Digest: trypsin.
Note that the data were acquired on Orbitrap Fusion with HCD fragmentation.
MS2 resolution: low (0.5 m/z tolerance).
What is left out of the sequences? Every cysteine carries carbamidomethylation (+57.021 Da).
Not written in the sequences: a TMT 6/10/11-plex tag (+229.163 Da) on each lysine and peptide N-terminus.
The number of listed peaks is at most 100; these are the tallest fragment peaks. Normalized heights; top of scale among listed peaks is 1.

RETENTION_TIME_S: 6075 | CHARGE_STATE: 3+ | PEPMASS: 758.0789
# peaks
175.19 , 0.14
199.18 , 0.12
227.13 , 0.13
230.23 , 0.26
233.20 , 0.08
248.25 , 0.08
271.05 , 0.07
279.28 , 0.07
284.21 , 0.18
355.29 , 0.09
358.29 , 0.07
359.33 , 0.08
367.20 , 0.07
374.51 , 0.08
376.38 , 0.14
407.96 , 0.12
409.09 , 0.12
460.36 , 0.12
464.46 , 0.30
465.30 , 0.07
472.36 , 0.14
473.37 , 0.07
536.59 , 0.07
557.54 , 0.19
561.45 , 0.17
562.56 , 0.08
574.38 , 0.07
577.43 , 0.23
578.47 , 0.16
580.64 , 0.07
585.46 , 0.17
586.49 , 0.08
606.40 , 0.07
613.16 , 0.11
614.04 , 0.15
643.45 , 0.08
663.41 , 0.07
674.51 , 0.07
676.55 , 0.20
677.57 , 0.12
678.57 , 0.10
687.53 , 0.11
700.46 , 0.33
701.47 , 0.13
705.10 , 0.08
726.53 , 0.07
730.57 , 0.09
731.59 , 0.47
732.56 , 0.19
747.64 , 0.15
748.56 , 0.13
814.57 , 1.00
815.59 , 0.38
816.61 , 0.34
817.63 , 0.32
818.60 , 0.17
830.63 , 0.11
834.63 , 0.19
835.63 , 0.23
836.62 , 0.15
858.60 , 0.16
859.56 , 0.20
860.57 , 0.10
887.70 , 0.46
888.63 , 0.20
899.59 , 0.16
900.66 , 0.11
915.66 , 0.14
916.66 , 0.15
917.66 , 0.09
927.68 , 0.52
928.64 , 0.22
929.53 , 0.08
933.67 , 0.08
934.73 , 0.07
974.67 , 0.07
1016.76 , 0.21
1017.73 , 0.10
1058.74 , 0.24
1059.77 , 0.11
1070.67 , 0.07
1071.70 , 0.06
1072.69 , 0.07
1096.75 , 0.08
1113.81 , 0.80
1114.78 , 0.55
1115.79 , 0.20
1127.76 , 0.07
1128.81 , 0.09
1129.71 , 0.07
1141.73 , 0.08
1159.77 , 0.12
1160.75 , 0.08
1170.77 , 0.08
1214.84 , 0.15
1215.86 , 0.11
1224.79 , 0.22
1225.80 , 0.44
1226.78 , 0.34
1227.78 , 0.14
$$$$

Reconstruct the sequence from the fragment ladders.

Taking the precursor at m/z 758.0789 with its charge of 3+, we get a neutral mass of 2271.215 Da.

Reading the y ions from the C-terminus, with water plus a proton (19.018) as the start:
y1 175.19: +156.17 = R
y3 359.33: +184.14 = possibly A + L/I, or P + S (order not shown)
y4 460.36: +101.03 = T
y5 561.45: +101.09 = T
y6 674.51: +113.06 = L/I
y7 731.59: +57.08 = G
y8 830.63: +99.04 = V
y9 887.70: +57.07 = G
y10 1016.76: +129.06 = E
y11 1113.81: +97.05 = P
y12 1214.84: +101.03 = T
Taking the last y ion from MH+ leaves 1057.38 = a gap of unknown composition

From a start of one proton (1.007), the b ions read from the N-terminal end:
b1 358.29: +357.28 = Q with the terminal +229.16
b2 472.36: +114.07 = N
b3 585.46: +113.10 = L/I
b4 700.46: +115.00 = D
b5 814.57: +114.11 = N
b6 927.68: +113.11 = L/I
b7 1058.74: +131.06 = M
b8 1159.77: +101.03 = T

These steps get as far as QNLDNLMTPEGVGLTT[184.14 Da]R, leaving the gaps open. Leu and Ile weigh the same, so both are written L.

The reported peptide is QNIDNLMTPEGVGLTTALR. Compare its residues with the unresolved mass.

- AL: calculated 184.121, observed 184.14
The whole peptide comes to 2271.210 Da, against 2271.215 measured.

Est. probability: 99%
Identified fragments: 175.19 -> y1; 358.29 -> b1; 359.33 -> y3; 460.36 -> y4; 472.36 -> b2; 557.54 -> a3 or y11 2+; 561.45 -> y5; 562.56 -> y5 isotope; 585.46 -> b3; 586.49 -> b3 isotope; 674.51 -> y6; 700.46 -> b4; 701.47 -> b4 isotope; 731.59 -> y7; 732.56 -> y7 isotope; 814.57 -> b5; 815.59 -> b5 isotope; 830.63 -> y8; 887.70 -> y9; 888.63 -> y9 isotope; 927.68 -> b6; 928.64 -> b6 isotope; 1016.76 -> y10; 1017.73 -> y10 isotope; 1058.74 -> b7; 1059.77 -> b7 isotope; 1096.75 -> y11-NH3; 1113.81 -> y11; 1114.78 -> y11 isotope; 1141.73 -> b8-H2O; 1159.77 -> b8; 1160.75 -> b8 isotope; 1214.84 -> y12; 1215.86 -> y12 isotope